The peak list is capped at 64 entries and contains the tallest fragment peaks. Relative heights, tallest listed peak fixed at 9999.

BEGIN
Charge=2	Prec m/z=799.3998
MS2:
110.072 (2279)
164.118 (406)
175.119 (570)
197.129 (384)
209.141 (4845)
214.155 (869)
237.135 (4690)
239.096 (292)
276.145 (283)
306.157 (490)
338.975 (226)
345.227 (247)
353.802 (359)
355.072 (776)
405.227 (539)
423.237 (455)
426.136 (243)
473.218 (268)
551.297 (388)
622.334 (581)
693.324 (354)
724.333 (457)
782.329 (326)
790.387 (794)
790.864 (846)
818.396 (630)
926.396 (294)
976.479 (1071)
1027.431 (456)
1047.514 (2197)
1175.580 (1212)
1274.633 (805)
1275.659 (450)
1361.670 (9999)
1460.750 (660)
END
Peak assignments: 175.119 y1 +R, 345.227 y3 +AV, 818.396 y7, 976.479 y9 +SA, 1047.514 y10 +A, 1175.580 y11 +Q, 1274.633 y12 +V, 1361.670 y13 +S, 1460.750 y14 +V, 237.135 b2 +HV, 423.237 b4 +SV, 551.297 b5 +Q, 622.334 b6 +A, 306.157 b3-18, 405.227 b4-18, 209.141 a2, 790.387 p-18^2, 110.072 imm. H
Putative IDs:
1. HVSVQASATNEEAVR 0.99
Modifications: none
Molecular formula: C65H108N22O25
Monoisotopic mass: 1596.7856 Da
Precursor mass error: -0.3 ppm
Bonds covered: 9 of 14
Precursor neutral mass: 1596.785 Da
Stretches of unproven order: S7-A8, T9-E12, A13-V14

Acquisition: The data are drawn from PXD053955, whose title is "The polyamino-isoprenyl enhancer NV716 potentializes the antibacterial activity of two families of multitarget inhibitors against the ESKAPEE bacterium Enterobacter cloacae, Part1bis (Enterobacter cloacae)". Source organism: Enterobacter cloacae. The sample: strain: ATCC 23355; material: cell lysate; extract: streptavidin enrichment of click-labelled proteins. The peptides come from proteins digested with trypsin. Data were collected on Q Exactive Plus. Peaks come from MaxQuant's processed lists, in which most multiply charged fragments are given as 1+.